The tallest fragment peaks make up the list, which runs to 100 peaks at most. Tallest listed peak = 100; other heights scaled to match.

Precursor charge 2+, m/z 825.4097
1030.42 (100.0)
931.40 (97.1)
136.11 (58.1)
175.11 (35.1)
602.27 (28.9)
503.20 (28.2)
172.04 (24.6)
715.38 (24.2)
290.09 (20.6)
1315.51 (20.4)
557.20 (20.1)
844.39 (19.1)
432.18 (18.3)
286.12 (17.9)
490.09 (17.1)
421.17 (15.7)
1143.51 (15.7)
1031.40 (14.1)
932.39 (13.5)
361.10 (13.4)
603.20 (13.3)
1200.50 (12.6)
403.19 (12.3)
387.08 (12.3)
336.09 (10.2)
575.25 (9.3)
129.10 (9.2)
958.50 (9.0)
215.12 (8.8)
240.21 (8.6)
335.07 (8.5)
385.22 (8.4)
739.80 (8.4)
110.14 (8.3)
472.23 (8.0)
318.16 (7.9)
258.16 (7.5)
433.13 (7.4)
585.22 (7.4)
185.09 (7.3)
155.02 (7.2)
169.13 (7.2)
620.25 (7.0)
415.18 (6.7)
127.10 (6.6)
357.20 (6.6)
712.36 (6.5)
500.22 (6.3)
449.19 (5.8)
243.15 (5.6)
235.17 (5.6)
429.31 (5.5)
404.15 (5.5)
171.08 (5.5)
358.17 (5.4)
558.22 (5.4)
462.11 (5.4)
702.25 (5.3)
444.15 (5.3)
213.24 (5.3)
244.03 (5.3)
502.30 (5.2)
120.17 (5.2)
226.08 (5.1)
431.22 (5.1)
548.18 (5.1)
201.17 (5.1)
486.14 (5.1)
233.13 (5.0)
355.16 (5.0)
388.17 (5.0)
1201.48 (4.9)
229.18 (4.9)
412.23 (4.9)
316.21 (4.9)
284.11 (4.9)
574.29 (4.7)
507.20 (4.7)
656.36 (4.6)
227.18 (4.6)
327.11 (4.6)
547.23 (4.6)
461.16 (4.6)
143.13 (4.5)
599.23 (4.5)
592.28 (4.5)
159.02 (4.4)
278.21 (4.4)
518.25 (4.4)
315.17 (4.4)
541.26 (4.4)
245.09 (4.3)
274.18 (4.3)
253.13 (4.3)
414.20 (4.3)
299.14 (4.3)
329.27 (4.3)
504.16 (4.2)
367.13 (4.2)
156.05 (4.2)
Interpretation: GNYN(+0.98)GIVSEIVAAADR
Posterior probability: 0.85
Error: -0.5 ppm
Intensity explained: 57%
Bonds covered: 13 of 15
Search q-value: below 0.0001
Source protein: Putative HD domain protein (SPN3US_0251, G5DEZ4)
Observed mass: 1648.805 Da
Order taken from the database: G1-N2, N4-G5
Fragment ions: 136.11 [immonium Y]; 155.02 [b2-NH3]; 172.04 [b2]; 175.11 [y1]; 290.09 [y2]; 318.16 [b3-NH3]; 335.07 [b3]; 361.10 [y3]; 415.18 [y4-NH3]; 432.18 [y4]; 486.14 [y5-NH3]; 490.09 [b5-NH3]; 503.20 [y5]; 504.16 [y5 13C]; 507.20 [b5]; 585.22 [y6-NH3]; 602.27 [y6]; 620.25 [b6]; 702.25 [b7-NH3]; 715.38 [y7]; 739.80 [y14(2+)]; 844.39 [y8]; 931.40 [y9]; 932.39 [y9 13C]; 1030.42 [y10]; 1143.51 [y11]; 1200.50 [y12 or b12-H2O]; 1315.51 [y13]

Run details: This sample is of Salmonella phage SPN3US origin. Cleavage enzyme: trypsin. The measurements were made on Orbitrap Fusion Lumos. MS2 resolution: low (0.5 m/z tolerance).